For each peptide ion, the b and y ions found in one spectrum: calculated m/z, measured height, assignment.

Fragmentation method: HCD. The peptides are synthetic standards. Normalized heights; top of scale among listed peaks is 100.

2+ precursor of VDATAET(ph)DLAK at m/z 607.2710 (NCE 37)
147.113	25	y1+
215.103	100	b2+
218.150	20	y2+
286.140	26	b3+
331.234	24	y3+
387.187	5	b4+
446.261	17	y4+
756.318	3	y6+
827.355	13	y7+
928.402	3	y8+
999.439	9	y9+
1114.466	5	y10+

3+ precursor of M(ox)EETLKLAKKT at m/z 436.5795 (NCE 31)
120.066	97	y1+
248.160	98	y2+
277.085	26	b2+
280.692	41	y5++
344.739	20	y6++
376.255	41	y3+
401.281	16	y7++
406.128	20	b3+
447.293	95	y4+
451.805	29	y8++
507.176	20	b4+
516.327	30	y9++
560.377	100	y5+
580.848	17	y10++
688.472	34	y6+
801.556	10	y7+
861.439	6	b7+

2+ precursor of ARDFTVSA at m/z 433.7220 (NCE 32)
177.087	100	y2+
228.146	5	b2+
296.148	2	b5++
343.172	9	b3+
389.198	2	b7++
490.241	13	b4+
591.289	73	b5+
690.357	47	b6+
777.389	8	b7+